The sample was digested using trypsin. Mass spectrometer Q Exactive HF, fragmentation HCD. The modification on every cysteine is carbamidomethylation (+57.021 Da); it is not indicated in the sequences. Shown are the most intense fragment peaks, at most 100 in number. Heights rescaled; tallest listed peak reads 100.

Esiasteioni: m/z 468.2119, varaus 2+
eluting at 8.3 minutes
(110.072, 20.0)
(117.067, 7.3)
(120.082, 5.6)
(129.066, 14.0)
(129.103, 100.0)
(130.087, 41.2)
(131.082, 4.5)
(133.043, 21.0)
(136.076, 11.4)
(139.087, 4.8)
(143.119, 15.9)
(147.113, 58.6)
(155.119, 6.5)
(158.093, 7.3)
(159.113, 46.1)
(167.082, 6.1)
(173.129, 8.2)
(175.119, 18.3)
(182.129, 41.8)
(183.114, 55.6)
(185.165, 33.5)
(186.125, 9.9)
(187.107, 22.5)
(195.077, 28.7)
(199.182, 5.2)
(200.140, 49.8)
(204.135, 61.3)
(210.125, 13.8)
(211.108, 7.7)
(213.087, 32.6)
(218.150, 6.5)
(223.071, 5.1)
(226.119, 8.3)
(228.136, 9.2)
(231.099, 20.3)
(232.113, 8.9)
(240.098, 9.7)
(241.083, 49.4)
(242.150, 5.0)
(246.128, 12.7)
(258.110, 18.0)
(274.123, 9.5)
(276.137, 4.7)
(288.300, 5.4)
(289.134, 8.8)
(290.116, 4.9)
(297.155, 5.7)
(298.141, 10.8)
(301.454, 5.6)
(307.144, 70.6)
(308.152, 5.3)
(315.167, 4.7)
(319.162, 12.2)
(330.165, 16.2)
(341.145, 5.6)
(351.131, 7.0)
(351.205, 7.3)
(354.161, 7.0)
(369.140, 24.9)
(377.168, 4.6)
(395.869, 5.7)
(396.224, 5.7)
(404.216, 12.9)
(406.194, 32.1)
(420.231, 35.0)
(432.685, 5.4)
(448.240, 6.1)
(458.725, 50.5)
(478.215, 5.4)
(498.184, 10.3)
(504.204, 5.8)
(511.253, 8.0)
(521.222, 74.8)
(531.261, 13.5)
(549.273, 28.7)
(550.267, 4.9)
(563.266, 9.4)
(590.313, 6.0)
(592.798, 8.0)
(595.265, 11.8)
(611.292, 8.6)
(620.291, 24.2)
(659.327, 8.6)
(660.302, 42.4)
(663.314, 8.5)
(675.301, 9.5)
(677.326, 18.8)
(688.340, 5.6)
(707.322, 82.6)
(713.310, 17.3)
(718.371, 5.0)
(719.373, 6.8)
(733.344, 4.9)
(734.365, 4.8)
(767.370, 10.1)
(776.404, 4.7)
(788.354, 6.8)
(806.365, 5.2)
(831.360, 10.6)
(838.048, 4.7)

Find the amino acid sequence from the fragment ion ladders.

Taking the precursor at m/z 468.2119 with its charge of 2+, we get a neutral mass of 934.409 Da.

y ions: C-terminus first, starting mass water plus a proton (19.018):
y1 147.113: +128.095 = K
y2 307.144: +160.031 = C(+57.02)
y3 420.231: +113.087 = L/I
y4 549.273: +129.042 = E
y5 677.326: +128.053 = Q
y6 806.365: +129.039 = E
Subtracting the last y ion from MH+: 129.05 = E

The peptide matched here is EEQELCK; its mass is calculated as 934.407 Da. The masses do not tell L from I, so that choice is not read from the ladders.

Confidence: 0.99
Assignments: y1 = 147.113, y2 = 307.144, y3 = 420.231, y4 = 549.273, y5 = 677.326, y6 = 806.365, y1-H2O = 129.103, y1-NH3 = 130.087, y2-H2O = 289.134, y2-NH3 = 290.116, y4-H2O = 531.261, y5-H2O = 659.327, y5-NH3 = 660.302, y5-H2O^2 = 330.165, y6-H2O = 788.354, b2-H2O = 241.083, b3-H2O = 369.140, b4-H2O = 498.184, a2 = 231.099, imm. C(cam) = 133.043
Probable second peptide in the scan: QVSVDSDGK (2+, m/z 467.73): y2 = 204.135, b2 = 228.136, b3 = 315.167, y3 = 319.162, y4 = 406.194, y5 = 521.222, y6 = 620.291, y7 = 707.322